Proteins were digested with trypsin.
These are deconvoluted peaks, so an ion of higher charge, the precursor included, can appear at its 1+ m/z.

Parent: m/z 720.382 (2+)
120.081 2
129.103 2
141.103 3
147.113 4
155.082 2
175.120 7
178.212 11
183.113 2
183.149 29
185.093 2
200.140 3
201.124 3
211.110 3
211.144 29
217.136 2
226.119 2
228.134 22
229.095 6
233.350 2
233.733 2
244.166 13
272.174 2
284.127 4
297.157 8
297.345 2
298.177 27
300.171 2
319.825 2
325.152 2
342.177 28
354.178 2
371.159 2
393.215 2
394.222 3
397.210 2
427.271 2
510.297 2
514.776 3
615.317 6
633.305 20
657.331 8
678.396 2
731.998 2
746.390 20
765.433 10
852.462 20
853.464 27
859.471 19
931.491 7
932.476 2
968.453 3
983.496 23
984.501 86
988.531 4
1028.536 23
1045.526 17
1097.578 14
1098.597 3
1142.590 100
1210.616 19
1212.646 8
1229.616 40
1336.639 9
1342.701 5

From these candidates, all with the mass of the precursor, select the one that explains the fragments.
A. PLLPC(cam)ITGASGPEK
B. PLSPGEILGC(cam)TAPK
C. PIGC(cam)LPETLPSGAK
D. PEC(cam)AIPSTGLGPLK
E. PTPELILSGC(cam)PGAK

PLSPGEILGC(cam)TAPK, choice B. For the b and y ions, the match counts are 6 for A, 13 for B, 5 for C, 2 for D and 2 for E.

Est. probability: 99%
Labelled peaks:
  129.103 y1-H2O
  147.113 y1
  155.082 internal PG
  183.113 internal LS-H2O
  183.149 a2
  185.093 internal SP
  201.124 internal LS
  211.144 b2
  244.166 y2
  298.177 b3
  371.159 internal SPGE
  397.210 internal PGEI
  615.317 y12++
  633.305 y6
  746.390 y7
  859.471 y8
  988.531 y9
  1045.526 y10
  1142.590 y11
  1229.616 y12
  1342.701 y13